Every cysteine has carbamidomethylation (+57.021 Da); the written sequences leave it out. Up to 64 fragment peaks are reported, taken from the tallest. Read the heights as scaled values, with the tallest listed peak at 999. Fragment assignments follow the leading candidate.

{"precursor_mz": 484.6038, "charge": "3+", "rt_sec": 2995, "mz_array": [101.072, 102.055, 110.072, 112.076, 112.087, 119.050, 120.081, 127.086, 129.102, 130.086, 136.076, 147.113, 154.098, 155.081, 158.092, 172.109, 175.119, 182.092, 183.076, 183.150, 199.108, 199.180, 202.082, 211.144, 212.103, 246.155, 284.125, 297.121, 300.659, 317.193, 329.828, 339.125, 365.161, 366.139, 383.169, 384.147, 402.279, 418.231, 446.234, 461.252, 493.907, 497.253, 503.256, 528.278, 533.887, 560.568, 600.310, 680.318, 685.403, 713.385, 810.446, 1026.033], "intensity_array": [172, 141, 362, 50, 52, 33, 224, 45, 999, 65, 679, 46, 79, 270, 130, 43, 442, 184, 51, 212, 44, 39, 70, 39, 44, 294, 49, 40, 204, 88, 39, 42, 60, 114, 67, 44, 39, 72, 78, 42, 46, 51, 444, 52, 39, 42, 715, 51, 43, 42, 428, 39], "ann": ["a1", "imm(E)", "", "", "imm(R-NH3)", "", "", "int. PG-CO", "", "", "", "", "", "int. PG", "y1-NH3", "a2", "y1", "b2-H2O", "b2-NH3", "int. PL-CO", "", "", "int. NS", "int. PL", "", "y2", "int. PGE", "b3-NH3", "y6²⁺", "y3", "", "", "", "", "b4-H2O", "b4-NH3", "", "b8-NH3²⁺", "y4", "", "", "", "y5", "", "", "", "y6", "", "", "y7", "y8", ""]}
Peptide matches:
1) QANSLKPLPGEAAR: confident, 99%
Precursor error: +0.2 ppm
Intensity explained: 57%
Backbone bonds with an ion: 8 of 13
Taxon: Homo sapiens
Neutral mass: 1450.790 Da
Residues whose order the peaks leave open: Q1-K6

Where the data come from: The sample under study is from Homo sapiens. Sample conditions: material: peripheral blood mononuclear cells; treatment: untreated control; extract: nuclear proteins; method: Q Exactive LC-MS/MS. Cleaved with trypsin. The fragments were produced by HCD.